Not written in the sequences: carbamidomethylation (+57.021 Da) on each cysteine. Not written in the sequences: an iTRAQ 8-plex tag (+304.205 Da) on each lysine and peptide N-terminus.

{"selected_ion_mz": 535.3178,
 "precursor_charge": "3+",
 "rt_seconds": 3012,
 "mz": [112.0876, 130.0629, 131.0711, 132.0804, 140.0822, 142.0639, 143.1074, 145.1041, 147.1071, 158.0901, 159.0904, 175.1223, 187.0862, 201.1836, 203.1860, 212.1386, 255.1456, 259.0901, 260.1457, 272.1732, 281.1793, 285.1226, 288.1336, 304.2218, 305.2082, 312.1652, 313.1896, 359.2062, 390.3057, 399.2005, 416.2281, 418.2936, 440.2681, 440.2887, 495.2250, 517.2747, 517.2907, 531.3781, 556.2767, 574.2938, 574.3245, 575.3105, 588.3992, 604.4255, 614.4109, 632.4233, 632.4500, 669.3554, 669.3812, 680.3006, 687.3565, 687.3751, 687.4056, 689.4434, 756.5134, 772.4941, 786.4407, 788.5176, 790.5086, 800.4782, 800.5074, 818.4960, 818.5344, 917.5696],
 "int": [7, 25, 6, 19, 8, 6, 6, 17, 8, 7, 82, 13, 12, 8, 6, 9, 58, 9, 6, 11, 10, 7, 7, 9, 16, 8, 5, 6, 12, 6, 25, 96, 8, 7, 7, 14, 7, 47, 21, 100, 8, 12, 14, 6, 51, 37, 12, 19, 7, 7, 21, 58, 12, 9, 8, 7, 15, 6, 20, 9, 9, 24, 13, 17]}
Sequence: LLTWVIGTGSPR (high, 99%)
Calculated mass: 1602.9400 Da
Error: -5.3 ppm
Intensity explained: 67%
Source protein: Stalled ribosome sensor GCN1 (Gcn1, E9PVA8)
Residues: 1043-1054
Organism: Mus musculus
Neutral mass: 1602.932 Da
Peak annotations: {"y6": 574.2938, "b1": 418.2936, "Imm-W": 159.0904, "y7": 687.3751, "y2-NH3": 255.1456, "b3-H2O": 614.4109, "b2": 531.3781, "b3": 632.4233, "y4": 416.2281, "b4": 818.4960, "y6-H2O": 556.2767, "a4": 790.5086, "y7-H2O": 669.3554, "b5": 917.5696, "y8": 786.4407, "y5": 517.2747, "y1": 175.1223, "a1": 390.3057, "y2": 272.1732, "b4-H2O": 800.5074, "y1-NH3": 158.0901, "int TW": 288.1336, "Imm-R-NH3": 112.0876, "a3": 604.4255, "y4-NH3": 399.2005, "y3": 359.2062}

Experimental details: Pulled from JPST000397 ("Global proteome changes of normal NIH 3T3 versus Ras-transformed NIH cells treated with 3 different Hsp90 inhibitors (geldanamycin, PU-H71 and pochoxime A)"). The sample is from Mus musculus. Digestion protease: trypsin. For these measurements the instrument was TripleTOF 5600.